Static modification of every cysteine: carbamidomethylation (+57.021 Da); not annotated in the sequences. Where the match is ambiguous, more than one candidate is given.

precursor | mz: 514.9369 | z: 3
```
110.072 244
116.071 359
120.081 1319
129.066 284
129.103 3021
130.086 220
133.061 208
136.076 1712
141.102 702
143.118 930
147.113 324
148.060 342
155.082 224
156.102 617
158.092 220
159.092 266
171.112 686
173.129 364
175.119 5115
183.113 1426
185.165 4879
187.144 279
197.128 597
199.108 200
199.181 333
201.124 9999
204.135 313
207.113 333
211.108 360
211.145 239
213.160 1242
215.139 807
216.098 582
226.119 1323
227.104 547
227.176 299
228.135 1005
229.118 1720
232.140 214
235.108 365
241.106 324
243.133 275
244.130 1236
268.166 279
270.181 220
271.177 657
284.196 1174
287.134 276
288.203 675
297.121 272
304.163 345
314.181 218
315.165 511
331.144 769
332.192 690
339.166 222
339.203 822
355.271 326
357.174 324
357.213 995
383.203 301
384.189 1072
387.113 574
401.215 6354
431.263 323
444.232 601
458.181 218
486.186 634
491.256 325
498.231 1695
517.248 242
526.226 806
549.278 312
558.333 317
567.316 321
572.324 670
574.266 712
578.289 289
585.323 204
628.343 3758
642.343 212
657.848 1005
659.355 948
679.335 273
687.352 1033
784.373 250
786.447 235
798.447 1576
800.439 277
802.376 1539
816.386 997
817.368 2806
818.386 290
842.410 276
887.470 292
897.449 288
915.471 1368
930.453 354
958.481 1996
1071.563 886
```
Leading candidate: DIDKLCGLLNPER
Est. probability: 99%
Mods: only the fixed ones
Cleavages seen: 9 of 12
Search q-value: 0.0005
Neutral mass: 1541.789 Da
What each peak is:
201.124,a2
401.215,y3
175.119,y1
628.343,y5
958.481,y8
229.118,b2
498.231,y4-NH3
798.447,y7
802.376,b7
915.471,b8
244.130,internal-DK
284.196,internal-GLL
384.189,y3-NH3
228.135,internal-LN
657.848,y11²⁺
357.213,internal-IDK
143.118,internal-GL-CO
1071.563,y9
331.144,internal-LCG
171.112,internal-GL
227.104,internal-PE
211.108,b2-H2O
304.163,y2
199.181,internal-LL-CO
567.316,b5-H2O
383.203,y3-H2O
227.176,internal-LL
887.470,a8
897.449,b8-H2O
287.134,y2-NH3
784.373,b7-H2O
517.248,internal-DKLC
158.092,y1-NH3
585.323,b5
199.108,internal-PE-CO

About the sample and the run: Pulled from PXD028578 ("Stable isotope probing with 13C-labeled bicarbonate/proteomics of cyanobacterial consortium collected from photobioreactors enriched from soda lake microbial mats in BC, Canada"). Taxonomy: Phormidium sp. OSCR. Recorded for this sample: material: cell pellet; treatment: 13C-bicarbonate (2% 13C); setting: stirred photobioreactor, 16:8 h light:dark. The digesting enzyme was trypsin. Measured on Q Exactive (HCD).